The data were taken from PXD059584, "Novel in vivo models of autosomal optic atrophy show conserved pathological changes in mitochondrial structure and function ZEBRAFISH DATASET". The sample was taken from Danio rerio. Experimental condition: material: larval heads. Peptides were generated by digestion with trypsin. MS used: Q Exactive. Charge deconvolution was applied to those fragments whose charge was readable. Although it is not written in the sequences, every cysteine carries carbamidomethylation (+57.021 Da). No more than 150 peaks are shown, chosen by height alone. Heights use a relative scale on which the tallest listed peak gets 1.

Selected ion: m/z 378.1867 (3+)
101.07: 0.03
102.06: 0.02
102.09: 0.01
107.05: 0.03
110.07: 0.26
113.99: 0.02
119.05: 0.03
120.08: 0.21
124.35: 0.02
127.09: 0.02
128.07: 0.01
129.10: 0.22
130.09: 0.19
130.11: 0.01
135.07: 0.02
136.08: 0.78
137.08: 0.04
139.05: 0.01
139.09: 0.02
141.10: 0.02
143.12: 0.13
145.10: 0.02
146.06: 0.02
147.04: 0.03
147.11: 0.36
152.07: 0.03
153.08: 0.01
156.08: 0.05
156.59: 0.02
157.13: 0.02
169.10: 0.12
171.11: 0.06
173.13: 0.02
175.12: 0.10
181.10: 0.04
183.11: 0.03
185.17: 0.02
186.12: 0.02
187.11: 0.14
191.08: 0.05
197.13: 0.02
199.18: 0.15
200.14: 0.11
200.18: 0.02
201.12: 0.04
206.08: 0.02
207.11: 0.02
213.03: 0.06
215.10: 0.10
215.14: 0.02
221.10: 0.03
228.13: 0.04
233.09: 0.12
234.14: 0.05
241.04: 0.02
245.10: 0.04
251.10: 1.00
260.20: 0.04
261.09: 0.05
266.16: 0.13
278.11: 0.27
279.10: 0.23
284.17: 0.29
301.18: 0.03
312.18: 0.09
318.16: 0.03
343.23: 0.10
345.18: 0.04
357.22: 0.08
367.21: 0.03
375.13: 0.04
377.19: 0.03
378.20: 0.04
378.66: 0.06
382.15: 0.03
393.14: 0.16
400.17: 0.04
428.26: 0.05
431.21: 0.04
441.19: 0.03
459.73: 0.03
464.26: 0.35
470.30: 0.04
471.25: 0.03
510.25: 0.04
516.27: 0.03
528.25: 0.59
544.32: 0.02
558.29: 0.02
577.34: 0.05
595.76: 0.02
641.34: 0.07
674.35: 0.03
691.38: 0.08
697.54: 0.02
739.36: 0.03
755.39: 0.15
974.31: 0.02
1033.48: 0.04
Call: VDYNLPM[+15.9949]HK
Confidence in the match: 99%
Modifications: oxidation on M7 | Calculated mass: 1131.5383 Da | Explained intensity: 48% | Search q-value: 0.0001 | Source protein: Ribosomal protein L4 (rpl4, Q7ZW95) | Residues: 275-283 | Protein's organism: Danio rerio | Precursor neutral mass: 1131.538 Da | Order not shown by the fragments: none
Peak labels: 110.07 immonium H, 129.10 y1-H2O, 130.09 y1-NH3, 130.11 y1-H2O isotope, 136.08 immonium Y, 137.08 immonium Y isotope, 147.11 y1, 187.11 a2, 215.10 b2, 266.16 y2-H2O, 284.17 y2, 367.21 y3-CH4SO, 382.15 int(PM[+15.9949]H), 393.14 int(DYN), 431.21 y3, 459.73 y7++, 464.26 y4-CH4SO, 510.25 y4-H2O, 528.25 y4, 577.34 y5-CH4SO, 641.34 y5, 691.38 y6-CH4SO, 755.39 y6, 1033.48 y8